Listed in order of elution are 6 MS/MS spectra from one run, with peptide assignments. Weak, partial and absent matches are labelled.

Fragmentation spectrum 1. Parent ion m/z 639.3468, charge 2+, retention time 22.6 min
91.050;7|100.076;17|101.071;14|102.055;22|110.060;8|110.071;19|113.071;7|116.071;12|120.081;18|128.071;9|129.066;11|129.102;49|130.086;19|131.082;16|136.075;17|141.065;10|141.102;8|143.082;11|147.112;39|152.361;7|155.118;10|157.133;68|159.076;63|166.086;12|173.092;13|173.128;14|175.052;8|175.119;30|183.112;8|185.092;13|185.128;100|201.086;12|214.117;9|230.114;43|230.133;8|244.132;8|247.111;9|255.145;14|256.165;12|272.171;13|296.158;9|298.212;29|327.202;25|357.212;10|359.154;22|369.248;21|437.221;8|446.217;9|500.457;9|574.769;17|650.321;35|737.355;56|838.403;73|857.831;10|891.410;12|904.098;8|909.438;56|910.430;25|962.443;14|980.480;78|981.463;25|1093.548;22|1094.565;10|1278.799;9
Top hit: AIIAATSGGYTPR [confident, 99%]
Ions assigned: 175.119 is y1 | 272.171 is y2 | 650.321 is y6 | 737.355 is y7 | 838.403 is y8 | 909.438 is y9 | 980.480 is y10 | 185.128 is b2 | 298.212 is b3 | 369.248 is b4 | 255.145 is y2-NH3 | 446.217 is y9-H2O(2+) | 157.133 is a2 | 143.082 is int. AA | 173.092 is int. AT | 256.165 is int. IAA | 357.212 is int. IAAT | 136.075 is immonium Y

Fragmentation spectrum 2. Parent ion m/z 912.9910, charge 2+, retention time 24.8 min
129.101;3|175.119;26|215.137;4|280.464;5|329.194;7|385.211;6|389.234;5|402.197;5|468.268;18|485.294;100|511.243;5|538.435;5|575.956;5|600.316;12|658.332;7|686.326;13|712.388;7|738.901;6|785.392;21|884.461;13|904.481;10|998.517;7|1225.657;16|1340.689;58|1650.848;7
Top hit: ASKDFHVVILDDPGRR [fairly confident, 90%]
Ions assigned: 175.119 is y1 | 485.294 is y4 | 600.316 is y5 | 712.388 is y12(2+) | 402.197 is b4 | 686.326 is b6 | 785.392 is b7 | 884.461 is b8 | 1225.657 is b11 | 1340.689 is b12 | 1650.848 is b15 | 468.268 is y4-NH3 | 658.332 is a6 | 904.481 is parent-NH3(2+)

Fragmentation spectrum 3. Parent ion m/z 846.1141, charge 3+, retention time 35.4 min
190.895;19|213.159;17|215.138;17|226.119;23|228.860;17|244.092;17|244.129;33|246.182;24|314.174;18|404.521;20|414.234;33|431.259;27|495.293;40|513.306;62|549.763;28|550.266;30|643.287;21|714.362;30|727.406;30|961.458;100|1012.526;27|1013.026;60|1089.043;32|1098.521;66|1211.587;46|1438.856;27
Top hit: LGDKVVDEEKIVIHDSADAAANVK [fairly confident, 90%]
Ions assigned: 246.182 is y2 | 431.259 is y4 | 961.458 is y10 | 1098.521 is y11 | 549.763 is y11(2+) | 1211.587 is y12 | 1012.526 is y19(2+) | 414.234 is b4 | 513.306 is b5 | 727.406 is b7 | 1089.043 is b21(2+) | 495.293 is b5-H2O | 213.159 is int. IV | 244.129 is int. DK | 314.174 is int. VVD | 550.266 is y11(2+) M+1 | 1013.026 is y19(2+) M+1

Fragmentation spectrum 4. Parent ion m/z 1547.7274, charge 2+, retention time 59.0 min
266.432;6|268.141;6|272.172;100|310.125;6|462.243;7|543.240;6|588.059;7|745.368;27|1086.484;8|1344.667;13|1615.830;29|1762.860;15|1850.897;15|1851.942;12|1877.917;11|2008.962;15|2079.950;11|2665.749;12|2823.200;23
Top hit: ETEDGQEILAMDFPC(+57.02)LVTATKPNFDPR [tentative, 60%]
Ions assigned: 272.172 is y2 | 745.368 is y6 | 1615.830 is y14 | 1877.917 is y16 | 2008.962 is y17 | 1086.484 is b10

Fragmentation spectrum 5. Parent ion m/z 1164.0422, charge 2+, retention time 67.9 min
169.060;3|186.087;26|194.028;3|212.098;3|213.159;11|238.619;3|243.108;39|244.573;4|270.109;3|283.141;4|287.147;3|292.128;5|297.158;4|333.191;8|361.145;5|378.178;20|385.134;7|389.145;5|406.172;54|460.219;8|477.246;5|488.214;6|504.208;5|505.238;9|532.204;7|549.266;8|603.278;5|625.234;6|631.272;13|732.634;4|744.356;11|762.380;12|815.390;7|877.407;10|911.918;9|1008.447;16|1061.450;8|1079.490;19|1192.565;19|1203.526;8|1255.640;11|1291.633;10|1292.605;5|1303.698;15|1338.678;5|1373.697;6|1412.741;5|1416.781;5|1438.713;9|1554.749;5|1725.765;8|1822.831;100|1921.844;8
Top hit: NAGYVPGDDFVLAMDAAASEWK [confident, 99%]
Ions assigned: 333.191 is y2 | 549.266 is y4 | 762.380 is y7 | 877.407 is y8 | 1008.447 is y9 | 1079.490 is y10 | 1192.565 is y11 | 1291.633 is y12 | 1438.713 is y13 | 1725.765 is y16 | 1822.831 is y17 | 911.918 is y17(2+) | 186.087 is b2 | 243.108 is b3 | 406.172 is b4 | 505.238 is b5 | 603.278 is y5-NH3 | 169.060 is b2-NH3 | 389.145 is b4-NH3 | 488.214 is b5-NH3 | 378.178 is a4 | 477.246 is a5 | 213.159 is int. VL | 270.109 is int. PGD | 292.128 is int. AGY | 385.134 is int. PGDD | 532.204 is int. PGDDF | 631.272 is int. PGDDFV

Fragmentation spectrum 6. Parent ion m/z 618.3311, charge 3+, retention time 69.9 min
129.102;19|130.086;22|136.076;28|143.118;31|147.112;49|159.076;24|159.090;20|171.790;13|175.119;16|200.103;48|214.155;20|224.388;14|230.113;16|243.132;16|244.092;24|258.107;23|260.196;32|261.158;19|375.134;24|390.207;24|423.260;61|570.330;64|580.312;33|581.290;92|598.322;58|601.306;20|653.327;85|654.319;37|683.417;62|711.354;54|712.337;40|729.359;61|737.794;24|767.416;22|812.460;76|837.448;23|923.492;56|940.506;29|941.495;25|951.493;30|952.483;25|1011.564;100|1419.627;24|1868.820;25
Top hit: QLLNEMIAQELFYLK [fairly confident, 90%]
Ions assigned: 147.112 is y1 | 260.196 is y2 | 423.260 is y3 | 570.330 is y4 | 683.417 is y5 | 812.460 is y6 | 940.506 is y7 | 1011.564 is y8 | 598.322 is b5 | 729.359 is b6 | 129.102 is y1-H2O | 130.086 is y1-NH3 | 923.492 is y7-NH3 | 580.312 is b5-H2O | 581.290 is b5-NH3 | 711.354 is b6-H2O | 712.337 is b6-NH3 | 214.155 is a2 | 200.103 is int. AQ | 230.113 is int. QE-CO | 243.132 is int. EL | 244.092 is int. NE | 258.107 is int. QE | 261.158 is int. LF | 375.134 is int. NEM | 136.076 is immonium Y

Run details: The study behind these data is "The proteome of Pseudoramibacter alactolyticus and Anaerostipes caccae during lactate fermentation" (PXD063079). The study's record names Anaerostipes caccae and Pseudoramibacter alactolyticus. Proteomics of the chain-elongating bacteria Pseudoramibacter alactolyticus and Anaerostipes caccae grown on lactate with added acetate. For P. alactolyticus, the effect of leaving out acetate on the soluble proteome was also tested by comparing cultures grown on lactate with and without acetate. Sample details: material: cells; time: mid-exponential phase. Proteins were subjected to digestion with trypsin. The measurements used Q Exactive as the mass spectrometer and HCD for fragmentation.